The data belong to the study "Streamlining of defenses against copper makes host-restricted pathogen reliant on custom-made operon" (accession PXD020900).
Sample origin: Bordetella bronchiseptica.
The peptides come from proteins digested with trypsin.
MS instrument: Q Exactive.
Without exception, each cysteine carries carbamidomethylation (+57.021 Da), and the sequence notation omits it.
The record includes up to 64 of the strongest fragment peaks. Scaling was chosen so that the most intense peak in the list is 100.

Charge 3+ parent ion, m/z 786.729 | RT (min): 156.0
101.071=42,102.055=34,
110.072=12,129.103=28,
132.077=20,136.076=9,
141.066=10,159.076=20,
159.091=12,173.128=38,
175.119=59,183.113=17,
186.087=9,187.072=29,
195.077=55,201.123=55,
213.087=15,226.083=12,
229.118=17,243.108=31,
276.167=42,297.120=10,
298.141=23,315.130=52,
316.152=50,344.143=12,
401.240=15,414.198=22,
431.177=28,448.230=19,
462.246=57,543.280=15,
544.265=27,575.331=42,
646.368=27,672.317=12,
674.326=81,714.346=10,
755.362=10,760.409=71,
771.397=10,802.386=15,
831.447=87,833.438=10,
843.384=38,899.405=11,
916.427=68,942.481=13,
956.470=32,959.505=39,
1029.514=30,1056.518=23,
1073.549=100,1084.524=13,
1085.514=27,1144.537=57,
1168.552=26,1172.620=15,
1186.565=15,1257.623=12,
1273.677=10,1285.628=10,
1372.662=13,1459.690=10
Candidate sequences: {"GEQVKGDELETVNQANALWTR": "99%"}
Mods: none
Formula: C100H160N30O36
Explained intensity: 61%
Bond coverage: 17 of 20
Protein: Chaperone protein HtpG (htpG, Q7WQ31)
Residues: 226-246
Precursor neutral mass: 2357.165 Da
Order not shown by the fragments: G1-E2, K5-D7
Peak labels: {"y9": 1073.549, "y7": 831.447, "y6": 760.409, "y1": 175.119, "y3": 462.246, "int(TV)": 201.123, "b3": 315.130, "y2": 276.167, "Q immonium": 101.071, "y4": 575.331, "y8": 959.505, "int(TV-CO)": 173.128, "b8": 843.384, "E immonium": 102.055, "b9": 956.470, "int(NQ)": 243.108, "b2": 187.072, "b10": 1085.514, "y5": 646.368, "b11-H2O": 1168.552, "y9-NH3": 1056.518, "b4": 414.198, "a2": 159.076, "int(TV-H2O)": 183.113, "b11": 1186.565, "y10": 1172.620, "y8-NH3": 942.481, "W immonium": 159.091, "b12": 1285.628, "y11": 1273.677, "b3-H2O": 297.120, "b7": 714.346, "b14-H2O++": 755.362, "int(AN)": 186.087}